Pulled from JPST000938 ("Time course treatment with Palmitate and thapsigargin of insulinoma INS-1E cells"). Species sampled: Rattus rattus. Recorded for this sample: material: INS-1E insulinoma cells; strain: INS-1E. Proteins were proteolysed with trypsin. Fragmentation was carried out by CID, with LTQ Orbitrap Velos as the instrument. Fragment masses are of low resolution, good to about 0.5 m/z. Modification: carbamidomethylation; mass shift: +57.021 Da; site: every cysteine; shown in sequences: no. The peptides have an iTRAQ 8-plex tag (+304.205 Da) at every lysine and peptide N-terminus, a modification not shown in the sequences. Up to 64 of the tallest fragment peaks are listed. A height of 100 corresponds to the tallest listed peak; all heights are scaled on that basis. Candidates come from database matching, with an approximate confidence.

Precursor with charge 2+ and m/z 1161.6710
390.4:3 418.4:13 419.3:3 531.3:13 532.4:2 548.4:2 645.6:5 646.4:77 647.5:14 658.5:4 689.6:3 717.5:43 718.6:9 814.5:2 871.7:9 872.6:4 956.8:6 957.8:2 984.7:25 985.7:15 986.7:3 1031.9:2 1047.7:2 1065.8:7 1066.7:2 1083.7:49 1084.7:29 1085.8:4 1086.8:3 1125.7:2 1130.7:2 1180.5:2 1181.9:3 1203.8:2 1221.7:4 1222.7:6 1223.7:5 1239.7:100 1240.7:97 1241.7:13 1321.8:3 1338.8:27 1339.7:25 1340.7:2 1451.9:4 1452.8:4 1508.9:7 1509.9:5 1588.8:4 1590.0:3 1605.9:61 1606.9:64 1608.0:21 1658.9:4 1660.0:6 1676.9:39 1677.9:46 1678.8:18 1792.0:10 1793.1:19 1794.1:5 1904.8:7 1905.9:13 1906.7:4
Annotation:
1239.7	y12+
1240.7	y12+ isotope
646.4	b3+
1606.9	y16+ isotope
1605.9	y16+
1083.7	b8+
1677.9	y17+ isotope
717.5	b4+
1676.9	y17+
1084.7	b8+ isotope
1338.8	y13+
984.7	b7+
1339.7	y13+ isotope
1793.1	a16+
985.7	b7+ isotope
647.5	b3+ isotope
531.3	b2+
418.4	b1+
1792.0	y18+
718.6	b4+ isotope
871.7	b6+
1508.9	y15+
1065.8	b8-H2O+
956.8	a7+
1222.7	y12-NH3+
1660.0	y17-NH3+
1509.9	y15+ isotope
1223.7	y12-NH3+ isotope
1221.7	y12-H2O+
1588.8	y16-NH3+
1658.9	y17-H2O+
1451.9	y14+
872.6	b6+ isotope
658.5	y6+
1321.8	y13-NH3+
419.3	b1+ isotope
390.4	a1+
1590.0	y16-NH3+ isotope
689.6	a4+
1066.7	b8-H2O+ isotope
532.4	b2+ isotope
814.5	b5+
1125.7	y11-NH3+
Assignment: LLDAPGIVPGPNSEVGTILR
Certainty: confident
Modified residues: only the fixed ones; Chemical formula: C97[13C]7H176N27[15N]O31; Monoisotopic mass: 2321.3262 Da; Mass error: +0.6 ppm; Matched intensity: 88%; Backbone bonds with an ion: 9 of 19; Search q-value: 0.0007